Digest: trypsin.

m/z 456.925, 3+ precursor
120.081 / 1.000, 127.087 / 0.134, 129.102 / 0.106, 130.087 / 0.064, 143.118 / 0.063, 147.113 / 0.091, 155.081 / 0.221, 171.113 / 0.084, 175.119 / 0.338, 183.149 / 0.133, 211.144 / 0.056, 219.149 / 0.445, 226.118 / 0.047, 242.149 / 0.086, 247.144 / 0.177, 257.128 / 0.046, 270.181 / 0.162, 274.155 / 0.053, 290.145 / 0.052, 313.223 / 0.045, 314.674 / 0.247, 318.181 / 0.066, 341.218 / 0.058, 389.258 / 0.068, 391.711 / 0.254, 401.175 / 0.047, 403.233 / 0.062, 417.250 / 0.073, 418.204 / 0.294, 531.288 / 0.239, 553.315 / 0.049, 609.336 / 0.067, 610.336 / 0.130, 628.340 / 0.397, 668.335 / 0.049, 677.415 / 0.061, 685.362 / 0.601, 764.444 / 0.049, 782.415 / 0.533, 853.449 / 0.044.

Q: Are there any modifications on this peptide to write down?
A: No, none to report.

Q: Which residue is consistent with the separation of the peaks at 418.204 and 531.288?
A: The residue mass of leucine or isoleucine (L/I) is 113.084, which matches the gap of 113.084.

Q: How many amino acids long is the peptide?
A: It has 13 residues.

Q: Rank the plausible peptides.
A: FVVGLAPGPIQDR (confident, 99%)

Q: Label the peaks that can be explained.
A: 175.12 y1, 290.15 y2, 418.20 y3, 531.29 y4, 628.34 y5, 314.67 y5++, 685.36 y6, 782.42 y7, 391.71 y7++, 853.45 y8, 247.14 b2, 403.23 b4, 401.18 y3-NH3, 610.34 y5-H2O, 668.34 y6-NH3, 219.15 a2, 127.09 PG-CO internal, 143.12 GL-CO internal, 155.08 PG internal, 171.11 GL internal, 183.15 PI-CO internal, 211.14 PI internal, 226.12 APG internal, 242.15 IQ internal, 270.18 VGL internal, 341.22 VGLA internal, 120.08 F immonium

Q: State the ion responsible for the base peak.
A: At m/z 120.081 the ion is F immonium, which denotes the immonium ion of phenylalanine.

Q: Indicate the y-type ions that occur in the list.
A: y1, y2, y3, y4, y5, y6, y7 and y8.

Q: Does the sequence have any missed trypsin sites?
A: It has none.